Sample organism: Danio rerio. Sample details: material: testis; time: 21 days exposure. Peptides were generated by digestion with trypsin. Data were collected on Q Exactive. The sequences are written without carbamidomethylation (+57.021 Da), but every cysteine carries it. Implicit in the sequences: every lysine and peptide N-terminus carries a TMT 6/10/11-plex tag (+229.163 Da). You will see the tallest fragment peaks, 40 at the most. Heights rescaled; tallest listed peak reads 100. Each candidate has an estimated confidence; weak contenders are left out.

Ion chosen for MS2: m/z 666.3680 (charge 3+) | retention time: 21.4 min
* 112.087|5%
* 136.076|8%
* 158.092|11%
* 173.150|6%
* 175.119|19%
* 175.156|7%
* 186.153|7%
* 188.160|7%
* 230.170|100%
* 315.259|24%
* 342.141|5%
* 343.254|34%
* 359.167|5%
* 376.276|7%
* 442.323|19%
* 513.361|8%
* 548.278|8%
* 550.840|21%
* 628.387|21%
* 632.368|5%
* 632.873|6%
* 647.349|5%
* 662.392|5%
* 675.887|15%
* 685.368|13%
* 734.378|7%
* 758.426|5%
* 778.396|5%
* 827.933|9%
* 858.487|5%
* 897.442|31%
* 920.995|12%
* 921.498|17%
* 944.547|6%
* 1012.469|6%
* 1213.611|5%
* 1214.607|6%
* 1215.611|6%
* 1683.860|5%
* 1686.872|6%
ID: IVADKDYSVTANSR (confident)
Modified residues: only the fixed ones; Elemental formula: C81[13C]8H147N21[15N]2O28; Error: -8.7 ppm; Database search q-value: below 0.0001; Protein match: L-lactate dehydrogenase B-A chain (ldhba, Q9PVK4); Neutral mass: 1996.082 Da
Assignments: 230.170 cleaved tag; 343.254 b1+; 897.442 y8+; 315.259 a1+; 550.840 b6++; 628.387 b4+; 175.119 y1+; 442.323 b2+; 675.887 b8++; 685.368 y10++; 158.092 y1-NH3+; 827.933 y13++; 513.361 b3+; 548.278 y5+; 136.076 immonium Y; 734.378 y7+; 1012.469 y9+; 632.873 b7++ 13C; 359.167 y3-NH3+; 778.396 y12++; 632.368 b7++; 647.349 y6+; 112.087 immonium R-NH3